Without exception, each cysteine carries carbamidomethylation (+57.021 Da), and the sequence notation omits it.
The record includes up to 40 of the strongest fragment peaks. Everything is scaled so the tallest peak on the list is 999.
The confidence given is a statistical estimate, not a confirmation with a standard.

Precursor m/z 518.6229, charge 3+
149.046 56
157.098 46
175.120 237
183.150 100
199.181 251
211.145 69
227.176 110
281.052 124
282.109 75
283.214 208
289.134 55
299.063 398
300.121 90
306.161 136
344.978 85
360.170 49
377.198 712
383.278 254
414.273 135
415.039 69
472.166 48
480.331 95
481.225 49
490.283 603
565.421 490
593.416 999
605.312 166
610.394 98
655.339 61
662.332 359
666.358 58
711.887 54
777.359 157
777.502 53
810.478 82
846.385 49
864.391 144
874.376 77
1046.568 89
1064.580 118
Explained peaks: 175.120 y1, 183.150 int(PL-CO), 199.181 a2, 211.145 int(PL), 227.176 b2, 282.109 int(PSD-H2O), 289.134 y2-NH3, 300.121 int(PSD), 306.161 y2, 360.170 y3-NH3, 377.198 y3, 383.278 b3, 480.331 b4, 481.225 y9 2+, 490.283 y4, 565.421 a5, 593.416 b5, 605.312 y5, 655.339 y12-H2O 2+, 662.332 y6, 711.887 y13-H2O 2+, 777.359 y7, 777.502 b7, 846.385 y8-H2O, 864.391 y8, 1046.568 b10-H2O, 1064.580 b10
Best candidate: LLRPLPSDGDIAMR
Confidence in the match: 99%
Other possibilities: none
Formula: C67H116N20O20S | Intensity explained: 79% | Protein: Golgi-associated RAB2 interactor protein 5A (GARIN5A, Q6IPT2) | Taxon: Homo sapiens | Precursor neutral mass: 1552.847 Da | Residues whose order the peaks leave open: none

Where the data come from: Sampled organism(s): Homo sapiens. Which fragmentation method? HCD.